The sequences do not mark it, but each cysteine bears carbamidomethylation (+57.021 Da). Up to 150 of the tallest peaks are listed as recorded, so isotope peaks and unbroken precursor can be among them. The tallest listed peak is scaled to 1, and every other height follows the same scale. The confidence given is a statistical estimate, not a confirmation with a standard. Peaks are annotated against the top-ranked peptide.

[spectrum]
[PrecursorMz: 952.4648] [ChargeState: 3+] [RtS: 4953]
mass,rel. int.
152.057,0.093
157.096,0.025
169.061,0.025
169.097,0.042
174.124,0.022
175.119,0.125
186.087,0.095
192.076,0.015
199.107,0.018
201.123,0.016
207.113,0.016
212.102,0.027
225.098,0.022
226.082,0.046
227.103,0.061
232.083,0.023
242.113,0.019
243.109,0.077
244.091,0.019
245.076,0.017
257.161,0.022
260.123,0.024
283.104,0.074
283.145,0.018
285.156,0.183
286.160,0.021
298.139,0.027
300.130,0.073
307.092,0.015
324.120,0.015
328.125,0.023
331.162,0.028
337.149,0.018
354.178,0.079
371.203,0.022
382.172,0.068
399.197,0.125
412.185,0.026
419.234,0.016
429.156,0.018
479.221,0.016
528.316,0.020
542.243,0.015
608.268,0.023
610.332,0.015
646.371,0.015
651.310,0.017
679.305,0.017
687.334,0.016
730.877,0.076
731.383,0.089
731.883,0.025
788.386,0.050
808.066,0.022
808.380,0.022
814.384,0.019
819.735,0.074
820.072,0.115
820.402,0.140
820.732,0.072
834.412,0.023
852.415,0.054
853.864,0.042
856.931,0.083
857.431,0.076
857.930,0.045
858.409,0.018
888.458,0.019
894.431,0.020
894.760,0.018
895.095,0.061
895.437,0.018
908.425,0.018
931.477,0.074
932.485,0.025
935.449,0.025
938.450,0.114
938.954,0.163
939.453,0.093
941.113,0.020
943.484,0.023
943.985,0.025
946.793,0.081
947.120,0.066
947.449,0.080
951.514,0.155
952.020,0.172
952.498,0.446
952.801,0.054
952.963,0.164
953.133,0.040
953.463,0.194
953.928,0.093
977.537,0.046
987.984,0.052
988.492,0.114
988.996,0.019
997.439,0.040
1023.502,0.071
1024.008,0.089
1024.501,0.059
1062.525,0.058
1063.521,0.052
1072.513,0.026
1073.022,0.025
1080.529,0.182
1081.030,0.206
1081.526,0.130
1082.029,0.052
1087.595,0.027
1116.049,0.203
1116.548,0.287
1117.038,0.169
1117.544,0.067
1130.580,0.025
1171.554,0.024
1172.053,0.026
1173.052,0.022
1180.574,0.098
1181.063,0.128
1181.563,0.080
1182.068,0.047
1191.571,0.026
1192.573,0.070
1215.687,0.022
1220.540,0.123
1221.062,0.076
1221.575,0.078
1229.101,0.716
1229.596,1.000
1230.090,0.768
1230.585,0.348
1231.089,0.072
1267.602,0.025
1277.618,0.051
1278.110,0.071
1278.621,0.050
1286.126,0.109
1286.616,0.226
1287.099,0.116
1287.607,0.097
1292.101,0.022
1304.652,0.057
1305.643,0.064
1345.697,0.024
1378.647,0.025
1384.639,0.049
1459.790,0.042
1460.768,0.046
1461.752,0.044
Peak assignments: 157.096: b2; 175.119: y1; 186.087: int GQ; 199.107: int PT; 201.123: int SL; 212.102: int NP; 227.103: int PE; 243.109: int QN; 257.161: a3; 285.156: b3; 286.160: b3 M+1; 298.139: int PEA; 300.130: int GQN; 371.203: a4; 382.172: b4-NH3; 399.197: b4; 412.185: int NPEA; 479.221: b5-NH3; 608.268: b6-NH3; 679.305: b7-NH3; 730.877: y12++; 731.383: y12++ M+1; 731.883: y12++ M+2; 788.386: y13++; 856.931: y14++; 857.431: y14++ M+1; 857.930: y14++ M+2; 931.477: y8; 932.485: y8 M+1; 938.450: y15++; 938.954: y15++ M+1; 939.453: y15++ M+2; 946.793: p-NH3+++; 947.120: p-NH3+++ M+1; 947.449: p-NH3+++ M+2; 987.984: y16++; 988.492: y16++ M+1; 988.996: y16++ M+2; 1023.502: y17++; 1024.008: y17++ M+1; 1024.501: y17++ M+2; 1062.525: y9; 1063.521: y9 M+1; 1080.529: y18++; 1081.030: y18++ M+1; 1081.526: y18++ M+2; 1082.029: y18++ M+3; 1116.049: y19++; 1116.548: y19++ M+1; 1171.554: y20-H2O++; 1172.053: y20-H2O++ M+1; 1180.574: y20++; 1191.571: y10; 1229.101: y21++; 1229.596: y21++ M+1; 1230.090: y21++ M+2; 1230.585: y21++ M+3; 1267.602: b23-H2O++; 1277.618: y22-NH3++; 1278.110: y22-NH3++ M+1; 1278.621: y22-NH3++ M+2; 1286.126: y22++; 1286.616: y11-H2O; 1304.652: y11; 1378.647: y24++; 1460.768: y12
Sequence: VGQNPEANAVYHDRIEMPTSLTQER 99%
Matched intensity: 62%
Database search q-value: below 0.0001
From protein: Permease, YjgP/YjgQ family (SPO2454, Q5LQN4)
Position in protein: 217-241
Probable co-eluting peptide: STAALNEKLSGVALEAAEK (2+), giving 260.123: b3; 331.162: b4; 687.334: b7; 1087.595: y11; 1215.687: y12

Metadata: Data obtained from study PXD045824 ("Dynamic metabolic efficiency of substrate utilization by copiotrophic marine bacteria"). The study's record names Alteromonas macleodii and Ruegeria pomeroyi DSS-3. Recorded for this sample: strain: DSS-3; material: cells; medium: glucose + acetate. Protein cleavage by trypsin. Recorded on Orbitrap Fusion.